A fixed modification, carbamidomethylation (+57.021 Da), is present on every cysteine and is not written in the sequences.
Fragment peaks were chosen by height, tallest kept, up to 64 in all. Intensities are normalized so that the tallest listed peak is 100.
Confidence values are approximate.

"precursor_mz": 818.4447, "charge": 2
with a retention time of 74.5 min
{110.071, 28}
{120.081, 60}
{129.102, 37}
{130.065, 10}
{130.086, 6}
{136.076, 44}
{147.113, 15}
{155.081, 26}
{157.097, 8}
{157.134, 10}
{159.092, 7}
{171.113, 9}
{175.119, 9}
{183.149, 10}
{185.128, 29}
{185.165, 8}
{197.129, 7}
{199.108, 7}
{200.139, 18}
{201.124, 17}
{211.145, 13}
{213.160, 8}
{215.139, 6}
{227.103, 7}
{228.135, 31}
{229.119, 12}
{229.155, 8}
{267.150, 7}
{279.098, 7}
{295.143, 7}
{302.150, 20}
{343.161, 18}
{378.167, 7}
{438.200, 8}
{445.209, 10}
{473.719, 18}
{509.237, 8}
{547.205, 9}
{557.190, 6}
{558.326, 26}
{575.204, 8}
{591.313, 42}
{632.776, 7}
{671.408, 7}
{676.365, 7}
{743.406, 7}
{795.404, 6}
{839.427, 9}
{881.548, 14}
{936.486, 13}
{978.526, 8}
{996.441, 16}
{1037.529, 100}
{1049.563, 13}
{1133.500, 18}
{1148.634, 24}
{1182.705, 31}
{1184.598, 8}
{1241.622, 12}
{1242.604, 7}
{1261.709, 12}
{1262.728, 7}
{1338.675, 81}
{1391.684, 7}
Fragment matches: [(120.081, "immonium F"), (129.102, "y(1)-18"), (130.086, "y(1)-17"), (136.076, "immonium Y"), (147.113, "y(1)"), (157.134, "a(2)"), (159.092, "immonium W"), (185.128, "b(2)"), (302.150, "int. PGF"), (509.237, "int. FPTY"), (676.365, "y(5)"), (839.427, "y(6)"), (1037.529, "y(8)"), (1184.598, "y(9)"), (1241.622, "y(10)"), (1338.675, "y(11)")]
Assignment: IAIPGFPTYTEWLK
Chance of being right: 99%
Calculated monoisotopic mass: 1634.8708 Da | Share of listed intensity explained: 42% | Precursor neutral mass: 1634.875 Da

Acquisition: Digestion protease: trypsin. These spectra were measured on Orbitrap Exploris 480.